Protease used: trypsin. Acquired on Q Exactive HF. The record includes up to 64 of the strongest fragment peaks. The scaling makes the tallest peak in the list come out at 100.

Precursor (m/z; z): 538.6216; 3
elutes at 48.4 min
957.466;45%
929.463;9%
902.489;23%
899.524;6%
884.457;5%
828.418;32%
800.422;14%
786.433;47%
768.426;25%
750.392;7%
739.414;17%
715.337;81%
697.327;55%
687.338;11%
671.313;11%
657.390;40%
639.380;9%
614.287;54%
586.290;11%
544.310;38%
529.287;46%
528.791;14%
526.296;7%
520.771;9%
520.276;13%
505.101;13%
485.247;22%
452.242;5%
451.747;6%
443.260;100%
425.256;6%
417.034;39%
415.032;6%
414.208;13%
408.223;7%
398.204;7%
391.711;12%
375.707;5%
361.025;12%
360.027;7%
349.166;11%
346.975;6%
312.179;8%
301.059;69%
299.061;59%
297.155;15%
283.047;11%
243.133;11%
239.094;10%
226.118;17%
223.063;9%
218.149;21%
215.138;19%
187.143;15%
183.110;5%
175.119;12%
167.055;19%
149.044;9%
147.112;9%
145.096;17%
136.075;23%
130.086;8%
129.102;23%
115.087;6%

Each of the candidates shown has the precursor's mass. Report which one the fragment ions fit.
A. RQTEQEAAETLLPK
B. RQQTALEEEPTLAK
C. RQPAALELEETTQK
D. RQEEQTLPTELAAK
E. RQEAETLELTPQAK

Option: E; peptide: RQEAETLELTPQAK. Count the b and y ions that match: 1 for A, 2 for B, 1 for C, 5 for D and 13 for E.

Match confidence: confident, 99%
Identified fragments: 129.102: y1-H2O, 130.086: y1-NH3, 147.112: y1, 187.143: int(TL-CO), 215.138: int(TL), 218.149: y2, 226.118: int(PQ), 243.133: int(LE), 297.155: int(PQA), 349.166: b6-H2O++, 398.204: int(TPQA), 414.208: b3, 443.260: y4, 485.247: b4, 526.296: y5-H2O, 544.310: y5, 586.290: a5, 614.287: b5, 639.380: y6-H2O, 657.390: y6, 687.338: a6, 697.327: b6-H2O, 715.337: b6, 768.426: y7-H2O, 786.433: y7, 800.422: a7, 828.418: b7, 899.524: y8, 929.463: a8, 957.466: b8